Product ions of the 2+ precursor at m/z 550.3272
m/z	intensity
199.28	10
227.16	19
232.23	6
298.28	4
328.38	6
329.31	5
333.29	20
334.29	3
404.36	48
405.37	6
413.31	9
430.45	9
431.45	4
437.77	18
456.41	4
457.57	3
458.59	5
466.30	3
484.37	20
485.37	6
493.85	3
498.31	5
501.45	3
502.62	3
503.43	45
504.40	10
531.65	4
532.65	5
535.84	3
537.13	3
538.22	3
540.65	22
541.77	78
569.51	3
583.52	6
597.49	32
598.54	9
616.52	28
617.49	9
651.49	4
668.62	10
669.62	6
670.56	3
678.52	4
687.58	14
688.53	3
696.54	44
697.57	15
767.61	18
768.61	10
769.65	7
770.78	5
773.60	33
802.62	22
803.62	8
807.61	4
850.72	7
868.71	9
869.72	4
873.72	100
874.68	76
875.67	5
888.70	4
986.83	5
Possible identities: {"ILADALVATGR": "99%"}
Mods: none
Formula: C48H86N14O15
Calculated mass: 1098.6397 Da
Explained intensity: 70%
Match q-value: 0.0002
Precursor neutral mass: 1098.640 Da
Order not fixed by the main ion series: G10-R11
Identified fragments:
199.28	10	a2
227.16	19	b2
232.23	6	y2
298.28	4	b3
328.38	6	?
329.31	5	?
333.29	20	y3
334.29	3	?
404.36	48	y4
405.37	6	y4 iso1
413.31	9	b4
430.45	9	?
431.45	4	?
437.77	18	?
456.41	4	a5
457.57	3	?
458.59	5	?
466.30	3	b5-H2O
484.37	20	b5
485.37	6	?
493.85	3	?
498.31	5	?
501.45	3	?
502.62	3	?
503.43	45	y5
504.40	10	y5 iso1
531.65	4	?
532.65	5	?
535.84	3	?
537.13	3	?
538.22	3	?
540.65	22	?
541.77	78	prec-H2O(2+)
569.51	3	a6
583.52	6	?
597.49	32	b6
598.54	9	b6 iso1
616.52	28	y6
617.49	9	y6 iso1
651.49	4	?
668.62	10	?
669.62	6	?
670.56	3	?
678.52	4	b7-H2O
687.58	14	y7
688.53	3	y7 iso1
696.54	44	b7
697.57	15	b7 iso1
767.61	18	b8
768.61	10	b8 iso1
769.65	7	?
770.78	5	?
773.60	33	?
802.62	22	y8
803.62	8	y8 iso1
807.61	4	?
850.72	7	b9-H2O
868.71	9	b9
869.72	4	b9 iso1
873.72	100	y9
874.68	76	?
875.67	5	?
888.70	4	?
986.83	5	y10

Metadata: The sample under study is from Selaginella moellendorffii. Recorded for this sample: run type: fraction series; material: green tissue; extract: native protein extract, size exclusion chromatography; fraction: SEC fraction 04. enzyme=trypsin. MS used: Orbitrap Fusion Lumos. Fragments were measured at unit resolution, so match them within 0.5 m/z.